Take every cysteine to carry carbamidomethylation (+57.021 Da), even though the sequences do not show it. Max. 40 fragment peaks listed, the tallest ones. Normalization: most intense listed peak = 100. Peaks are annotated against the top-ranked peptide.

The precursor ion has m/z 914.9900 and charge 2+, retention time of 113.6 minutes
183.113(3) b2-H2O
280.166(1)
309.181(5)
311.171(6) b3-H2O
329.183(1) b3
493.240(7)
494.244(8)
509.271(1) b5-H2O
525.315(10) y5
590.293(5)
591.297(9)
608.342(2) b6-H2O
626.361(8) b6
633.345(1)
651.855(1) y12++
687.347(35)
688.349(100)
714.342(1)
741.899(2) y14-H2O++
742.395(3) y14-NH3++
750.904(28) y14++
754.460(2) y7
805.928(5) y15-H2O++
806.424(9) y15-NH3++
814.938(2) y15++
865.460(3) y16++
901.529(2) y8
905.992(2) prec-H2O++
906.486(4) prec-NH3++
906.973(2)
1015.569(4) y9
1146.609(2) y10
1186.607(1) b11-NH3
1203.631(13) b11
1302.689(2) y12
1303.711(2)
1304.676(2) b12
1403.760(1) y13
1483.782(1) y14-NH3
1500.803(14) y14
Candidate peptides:
1) VTQPTVGMNFKTPRGPV	high
Mods: none; Elemental formula: C81H133N23O23S; Calculated monoisotopic mass: 1827.9665 Da; Error: -0.6 ppm; Intensity explained: 43%; Backbone bonds with an ion: 12 of 16; Taxon: Homo sapiens; Precursor neutral mass: 1827.965 Da

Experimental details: The sample was obtained from Homo sapiens. The sample: material: glioblastoma cell line cells. The method of fragmentation was HCD.